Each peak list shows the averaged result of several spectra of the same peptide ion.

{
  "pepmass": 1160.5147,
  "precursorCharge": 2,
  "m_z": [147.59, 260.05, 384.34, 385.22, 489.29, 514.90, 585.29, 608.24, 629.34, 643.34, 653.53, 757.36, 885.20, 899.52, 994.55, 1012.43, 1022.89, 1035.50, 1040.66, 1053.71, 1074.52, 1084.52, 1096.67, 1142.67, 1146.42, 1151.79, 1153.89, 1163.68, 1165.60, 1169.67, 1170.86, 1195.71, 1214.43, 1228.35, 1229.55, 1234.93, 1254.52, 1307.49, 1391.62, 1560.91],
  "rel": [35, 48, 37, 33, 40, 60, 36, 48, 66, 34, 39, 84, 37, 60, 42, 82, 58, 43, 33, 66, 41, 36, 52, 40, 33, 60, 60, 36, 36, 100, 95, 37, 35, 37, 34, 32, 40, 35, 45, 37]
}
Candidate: MQQQLGDQYSELAANEGYM(+15.99)K, 0.90
Explained intensity: 31%
Bond coverage: 8 of 19
Protein's organism: Escherichia coli
Residues whose order the peaks leave open: M1-Q2, Q3-L5, G6-Q8, S10-E11, E16-K20
What each peak is: 260.05 -> b2, 629.34 -> b5, 643.34 -> y5, 757.36 -> y6, 899.52 -> y8, 1012.43 -> y9, 1074.52 -> b9-H2O, 1151.79 -> precursor-H2O^2+, 1228.35 -> y11, 1229.55 -> y11 isotope, 1391.62 -> y12

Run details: Species: Escherichia coli. Fragmentation by HCD. Fragments were measured at unit resolution, so match them within 0.5 m/z.